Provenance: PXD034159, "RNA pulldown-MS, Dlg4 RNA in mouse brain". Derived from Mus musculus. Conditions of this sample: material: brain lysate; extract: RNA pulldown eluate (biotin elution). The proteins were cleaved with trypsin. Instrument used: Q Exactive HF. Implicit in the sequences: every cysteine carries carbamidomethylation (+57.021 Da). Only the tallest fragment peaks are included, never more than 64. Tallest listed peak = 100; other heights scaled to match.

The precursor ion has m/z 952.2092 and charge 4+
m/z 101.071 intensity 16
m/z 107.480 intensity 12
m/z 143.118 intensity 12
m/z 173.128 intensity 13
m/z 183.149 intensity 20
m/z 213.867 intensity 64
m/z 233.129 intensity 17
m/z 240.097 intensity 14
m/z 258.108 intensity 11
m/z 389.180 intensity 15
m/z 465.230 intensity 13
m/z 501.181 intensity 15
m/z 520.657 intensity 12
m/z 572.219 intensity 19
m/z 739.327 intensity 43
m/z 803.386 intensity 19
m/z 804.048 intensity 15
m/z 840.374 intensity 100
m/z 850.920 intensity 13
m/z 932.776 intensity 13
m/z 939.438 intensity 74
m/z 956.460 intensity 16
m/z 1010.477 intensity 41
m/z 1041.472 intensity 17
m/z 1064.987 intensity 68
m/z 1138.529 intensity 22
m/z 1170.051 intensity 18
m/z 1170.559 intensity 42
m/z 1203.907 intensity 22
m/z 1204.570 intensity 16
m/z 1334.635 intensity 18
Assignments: 101.071: immonium Q, 240.097: int QE-H2O, 258.108: int QE, 739.327: y7, 840.374: y8, 932.776: b24+++, 939.438: y9, 956.460: y18++, 1010.477: y10, 1064.987: b18++, 1138.529: y11, 1170.051: b20++, 1170.559: b20++ M+1, 1204.570: b21-H2O++, 1334.635: b23++
Leading candidate: EDQKGQEHTIDELKQDSFPISLEQAVTDAAM(ox)TSK, probability 0.60